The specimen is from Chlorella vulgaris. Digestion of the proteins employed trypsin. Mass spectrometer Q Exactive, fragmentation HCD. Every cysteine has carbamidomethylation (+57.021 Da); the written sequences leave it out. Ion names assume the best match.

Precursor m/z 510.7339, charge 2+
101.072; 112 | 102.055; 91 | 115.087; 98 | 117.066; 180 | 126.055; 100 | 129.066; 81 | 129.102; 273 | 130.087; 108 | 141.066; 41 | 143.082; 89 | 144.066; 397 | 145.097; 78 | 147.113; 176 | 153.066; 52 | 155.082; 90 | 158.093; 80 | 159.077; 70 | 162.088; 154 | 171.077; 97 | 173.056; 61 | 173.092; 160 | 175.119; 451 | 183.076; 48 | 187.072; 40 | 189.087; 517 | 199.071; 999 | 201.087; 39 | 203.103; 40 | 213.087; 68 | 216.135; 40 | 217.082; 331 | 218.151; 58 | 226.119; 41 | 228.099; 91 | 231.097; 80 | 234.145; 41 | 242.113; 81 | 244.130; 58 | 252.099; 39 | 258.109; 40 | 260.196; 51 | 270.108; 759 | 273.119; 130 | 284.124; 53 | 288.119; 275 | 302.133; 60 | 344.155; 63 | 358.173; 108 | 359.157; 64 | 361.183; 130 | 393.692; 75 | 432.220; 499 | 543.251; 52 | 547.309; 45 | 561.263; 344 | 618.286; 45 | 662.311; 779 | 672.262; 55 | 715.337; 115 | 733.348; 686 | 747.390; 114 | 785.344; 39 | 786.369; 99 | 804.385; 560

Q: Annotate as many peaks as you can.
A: 102.06 (immonium E) | 115.09 (int. AA-CO) | 143.08 (int. AA) | 145.10 (int. TA-CO) | 155.08 (int. TA-H2O) | 158.09 (y1-NH3) | 159.08 (int. AD-CO) | 173.09 (int. TA) | 175.12 (y1) | 183.08 (int. EA-H2O) | 187.07 (int. AD) | 189.09 (a2) | 199.07 (b2-H2O) | 201.09 (int. EA) | 203.10 (int. TE-CO) | 213.09 (int. TE-H2O) | 217.08 (b2) | 226.12 (int. TAA-H2O) | 231.10 (int. TE) | 244.13 (int. TAA) | 258.11 (int. AAD) | 270.11 (b3-H2O) | 273.12 (y2-NH3) | 284.12 (int. ATE-H2O) | 288.12 (b3) | 302.13 (int. ATE) | 344.16 (y3-NH3) | 358.17 (y7-H2O^2+) | 359.16 (b4) | 361.18 (y3) | 393.69 (y8-H2O^2+) | 432.22 (y4) | 543.25 (y5-H2O) | 561.26 (y5) | 662.31 (y6) | 715.34 (y7-H2O) | 733.35 (y7) | 786.37 (y8-H2O) | 804.39 (y8)

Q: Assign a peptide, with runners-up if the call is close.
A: DTAATEAADR
Match confidence: 0.99

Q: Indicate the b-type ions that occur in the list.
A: b2, b3 and b4.

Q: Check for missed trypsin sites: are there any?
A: The peptide contains none.

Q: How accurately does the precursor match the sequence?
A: By calculation the m/z is 510.7333, which means an error of +1.3 ppm.

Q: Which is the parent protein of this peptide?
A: DNA/RNA-binding protein Alba-like domain-containing protein (D9Q98_010040, A0A9D4TMK7), residues 104 to 113.